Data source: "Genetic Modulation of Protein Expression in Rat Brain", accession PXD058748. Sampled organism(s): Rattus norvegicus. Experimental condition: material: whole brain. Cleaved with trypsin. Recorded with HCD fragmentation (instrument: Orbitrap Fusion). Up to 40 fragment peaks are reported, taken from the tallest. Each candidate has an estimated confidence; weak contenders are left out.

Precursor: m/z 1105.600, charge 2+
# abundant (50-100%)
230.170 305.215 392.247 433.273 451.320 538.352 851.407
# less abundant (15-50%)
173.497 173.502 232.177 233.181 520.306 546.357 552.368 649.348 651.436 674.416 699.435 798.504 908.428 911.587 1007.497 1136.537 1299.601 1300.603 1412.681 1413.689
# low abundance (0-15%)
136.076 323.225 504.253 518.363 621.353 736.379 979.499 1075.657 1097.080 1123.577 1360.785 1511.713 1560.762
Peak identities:
- y(1) +K(+304.21), 451.320
- y(2) +S, 538.352
- y(3) +I, 651.436
- y(4) +F, 798.504
- y(5) +I, 911.587
- b(1) +(+304.21)-S, 392.247
- b(2) +Q, 520.306
- b(3) +E, 649.348
- b(4) +S, 736.379
- b(5) +D, 851.407
- b(6) +G, 908.428
- b(7) +V, 1007.497
- b(8) +E, 1136.537
- b(9) +Y, 1299.601
- b(10) +I, 1412.681
- a(3), 621.353
- a(7), 979.499
- precursor-17^2+, 1097.080
- imm. Y, 136.076
- intact tag, 305.215
- b(9) M+1, 1300.603
- b(10) M+1, 1413.689
Assignment: (+304.21)-SQESDGVEYIFISK(+304.21)
Confidence: 99%
Chemical formula: C87[13C]14H158N18[15N]4O32; Calculated monoisotopic mass: 2209.1764 Da; Backbone bonds with an ion: 13 of 13; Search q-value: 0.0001; Protein: MAGUK p55 subfamily member 7 (Mpp7, Q5U2Y3); Species: Rattus norvegicus; Observed mass: 2209.185 Da; Order not fixed by the main ion series: none